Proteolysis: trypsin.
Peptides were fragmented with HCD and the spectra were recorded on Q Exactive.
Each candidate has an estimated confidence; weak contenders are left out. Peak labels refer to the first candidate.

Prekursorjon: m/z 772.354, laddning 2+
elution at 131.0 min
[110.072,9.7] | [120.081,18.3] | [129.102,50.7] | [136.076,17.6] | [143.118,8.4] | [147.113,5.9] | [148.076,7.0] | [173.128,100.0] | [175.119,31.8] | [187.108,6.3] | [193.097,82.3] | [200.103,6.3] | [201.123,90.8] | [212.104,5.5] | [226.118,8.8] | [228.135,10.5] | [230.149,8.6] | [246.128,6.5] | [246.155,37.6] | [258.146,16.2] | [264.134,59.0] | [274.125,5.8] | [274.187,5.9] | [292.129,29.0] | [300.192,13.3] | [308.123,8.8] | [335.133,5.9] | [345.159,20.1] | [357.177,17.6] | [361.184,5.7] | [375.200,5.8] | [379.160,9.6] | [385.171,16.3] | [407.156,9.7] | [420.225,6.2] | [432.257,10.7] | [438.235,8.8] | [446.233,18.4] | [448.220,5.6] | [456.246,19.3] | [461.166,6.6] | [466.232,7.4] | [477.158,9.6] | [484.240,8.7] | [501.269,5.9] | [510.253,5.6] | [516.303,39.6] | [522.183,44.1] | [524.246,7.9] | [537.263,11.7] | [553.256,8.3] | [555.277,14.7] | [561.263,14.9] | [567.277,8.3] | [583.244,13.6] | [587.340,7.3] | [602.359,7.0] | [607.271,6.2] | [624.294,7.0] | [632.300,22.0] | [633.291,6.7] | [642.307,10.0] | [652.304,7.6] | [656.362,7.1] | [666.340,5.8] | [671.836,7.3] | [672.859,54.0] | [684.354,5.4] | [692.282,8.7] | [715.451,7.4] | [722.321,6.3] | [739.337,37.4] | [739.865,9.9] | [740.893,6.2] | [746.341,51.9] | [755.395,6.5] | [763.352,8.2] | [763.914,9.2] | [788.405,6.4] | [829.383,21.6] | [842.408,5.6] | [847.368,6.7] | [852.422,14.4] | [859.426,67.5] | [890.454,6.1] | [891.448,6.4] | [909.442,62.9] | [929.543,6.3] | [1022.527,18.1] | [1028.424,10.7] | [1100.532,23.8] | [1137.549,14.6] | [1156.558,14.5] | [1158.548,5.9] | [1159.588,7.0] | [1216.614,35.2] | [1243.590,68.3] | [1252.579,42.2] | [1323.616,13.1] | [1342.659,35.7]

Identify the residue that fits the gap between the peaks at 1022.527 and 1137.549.
Observed difference: 115.022. Matching residue: aspartate (D). Residue mass: 115.027.

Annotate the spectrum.
y1 at 175.12, y2 at 246.16, y3 at 361.18, y4 at 524.25, y5 at 652.30, y6 at 739.34, y7 at 852.42, y8 at 909.44, y9 at 1022.53, y10 at 1137.55, y11 at 1252.58, y12 at 1323.62, b2 at 292.13, b3 at 407.16, b4 at 522.18, b6 at 692.28, a1 at 193.10, a2 at 264.13, a3 at 379.16, precursor-H2O++ at 763.35, internal-GLS at 258.15, imm. Y at 136.08

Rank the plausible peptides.
[Carbamidomethyl]-YADDLGLSQYDAR - probable, 85%

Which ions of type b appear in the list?
b2, b3, b4 and b6.

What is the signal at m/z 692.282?
The peak at m/z 692.282 belongs to b6, i.e. the first 6 residues (YADDLG), charge 1+.

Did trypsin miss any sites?
The peptide contains none.